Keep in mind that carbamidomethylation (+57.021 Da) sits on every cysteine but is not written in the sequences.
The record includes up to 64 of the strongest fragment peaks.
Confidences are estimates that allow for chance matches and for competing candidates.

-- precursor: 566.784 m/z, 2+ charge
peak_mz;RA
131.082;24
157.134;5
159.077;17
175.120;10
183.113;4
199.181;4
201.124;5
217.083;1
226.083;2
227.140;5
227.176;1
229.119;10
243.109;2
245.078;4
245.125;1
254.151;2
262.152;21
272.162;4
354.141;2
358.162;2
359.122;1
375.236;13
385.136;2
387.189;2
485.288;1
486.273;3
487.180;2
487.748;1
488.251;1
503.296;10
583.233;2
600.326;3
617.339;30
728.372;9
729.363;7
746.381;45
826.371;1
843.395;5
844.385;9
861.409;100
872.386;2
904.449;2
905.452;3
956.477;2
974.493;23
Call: SAIDENQLSR [secure]
PTMs: none
Calculated monoisotopic mass: 1131.5520 Da
Source protein: Chromatin-remodeling ATPase INO80 (INO80, Q9ULG1)
Taxon: Homo sapiens
Precursor neutral mass: 1131.553 Da
Order not shown by the fragments: S1-A2
Annotated peaks: {"131.082": "a2", "159.077": "b2", "175.120": "y1", "183.113": "int(LS-H2O)", "201.124": "int(LS)", "217.083": "int(DE-CO)", "229.119": "int(ID)", "243.109": "int(NQ)", "245.078": "int(DE)", "245.125": "y2-NH3", "254.151": "b3-H2O", "262.152": "y2", "272.162": "b3", "358.162": "int(IDE)", "359.122": "int(DEN)", "375.236": "y3", "387.189": "b4", "485.288": "y4-H2O", "486.273": "y4-NH3", "487.180": "int(DENQ)", "487.748": "y8(2+)", "488.251": "y8(2+) isotope", "503.296": "y4", "617.339": "y5", "728.372": "y6-H2O", "746.381": "y6", "843.395": "y7-H2O", "844.385": "y7-NH3", "861.409": "y7", "956.477": "y8-H2O", "974.493": "y8"}

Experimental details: Taxon: Homo sapiens. Protease used: trypsin. Tandem mass spectra were obtained by HCD.